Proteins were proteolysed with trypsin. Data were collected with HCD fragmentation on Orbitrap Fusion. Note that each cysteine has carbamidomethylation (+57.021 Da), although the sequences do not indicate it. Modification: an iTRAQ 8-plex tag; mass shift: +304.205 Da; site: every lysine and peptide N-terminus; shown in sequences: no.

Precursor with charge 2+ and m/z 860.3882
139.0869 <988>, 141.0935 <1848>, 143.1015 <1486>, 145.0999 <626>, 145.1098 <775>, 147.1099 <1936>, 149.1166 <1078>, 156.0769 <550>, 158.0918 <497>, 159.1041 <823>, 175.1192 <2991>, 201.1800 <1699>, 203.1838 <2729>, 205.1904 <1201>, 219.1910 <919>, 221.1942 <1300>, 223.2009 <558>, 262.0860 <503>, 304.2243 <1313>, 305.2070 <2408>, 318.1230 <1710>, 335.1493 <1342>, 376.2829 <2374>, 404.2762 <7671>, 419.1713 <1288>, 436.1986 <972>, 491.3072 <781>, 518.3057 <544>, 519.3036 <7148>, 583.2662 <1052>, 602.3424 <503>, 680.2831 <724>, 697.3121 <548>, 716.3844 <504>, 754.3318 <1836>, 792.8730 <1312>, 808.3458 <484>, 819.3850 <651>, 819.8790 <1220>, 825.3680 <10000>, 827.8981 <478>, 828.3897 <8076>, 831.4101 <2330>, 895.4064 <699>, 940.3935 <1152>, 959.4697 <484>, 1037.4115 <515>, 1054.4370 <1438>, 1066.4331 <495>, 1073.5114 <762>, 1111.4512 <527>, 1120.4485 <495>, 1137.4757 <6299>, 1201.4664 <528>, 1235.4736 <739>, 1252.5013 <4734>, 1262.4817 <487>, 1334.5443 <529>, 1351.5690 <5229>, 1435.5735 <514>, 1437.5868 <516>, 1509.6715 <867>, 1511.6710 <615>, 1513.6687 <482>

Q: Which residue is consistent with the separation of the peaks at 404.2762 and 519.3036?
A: The two peaks differ by 115.0274; this matches aspartate (D), residue mass 115.0269.

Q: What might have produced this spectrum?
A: VDM[Oxidation]NDAGNFTCR, 0.99

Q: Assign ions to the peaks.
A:
175.1192 → y1 +R
335.1493 → y2 +C
436.1986 → y3 +T
583.2662 → y4 +F
697.3121 → y5 +N
754.3318 → y6 +G
825.3680 → y7 +A
940.3935 → y8 +D
1054.4370 → y9 +N
1201.4664 → y10 +M[Oxidation]
404.2762 → b1 +V
519.3036 → b2 +D
895.4064 → b5 +M[Oxidation]ND
158.0918 → y1-NH3
318.1230 → y2-NH3
419.1713 → y3-NH3
680.2831 → y5-NH3
808.3458 → y7-NH3
1037.4115 → y9-NH3
1137.4757 → y10-CH4SO
1252.5013 → y11-CH4SO
602.3424 → b3-CH4SO
716.3844 → b4-CH4SO
831.4101 → b5-CH4SO
959.4697 → b7-CH4SO
1073.5114 → b8-CH4SO
376.2829 → a1
491.3072 → a2
828.3897 → p-CH4SO²⁺
262.0860 → internal M[Oxidation]N

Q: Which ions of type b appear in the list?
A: b1, b2 and b5.

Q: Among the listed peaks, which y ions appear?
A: y1, y2, y3, y4, y5, y6, y7, y8, y9 and y10.